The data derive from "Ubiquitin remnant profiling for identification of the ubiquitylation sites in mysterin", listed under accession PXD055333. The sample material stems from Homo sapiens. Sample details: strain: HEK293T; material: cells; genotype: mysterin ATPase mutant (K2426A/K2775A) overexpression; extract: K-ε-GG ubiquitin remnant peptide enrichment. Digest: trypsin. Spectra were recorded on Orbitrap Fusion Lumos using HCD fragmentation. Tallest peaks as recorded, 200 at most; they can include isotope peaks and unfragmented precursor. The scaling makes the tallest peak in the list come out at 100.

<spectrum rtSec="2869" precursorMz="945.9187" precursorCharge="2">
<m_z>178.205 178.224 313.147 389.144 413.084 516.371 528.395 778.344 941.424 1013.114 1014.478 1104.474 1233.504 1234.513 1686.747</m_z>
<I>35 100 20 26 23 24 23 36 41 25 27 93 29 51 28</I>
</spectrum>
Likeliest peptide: SDVNK[+114.0429]EYYTQNMER [fairly confident, 90%]
Mods: a diglycine remnant of ubiquitin on K5
Backbone bonds with an ion: 4 of 13
Protein: Pre-mRNA-splicing factor RBM22 (RBM22, Q9NW64)
Protein positions: 110-123
Residues the ladder does not order: S1-K5, T9-R14
Peak assignments: [(778.344, "y6"), (941.424, "y7"), (1104.474, "y8"), (1233.504, "y9")]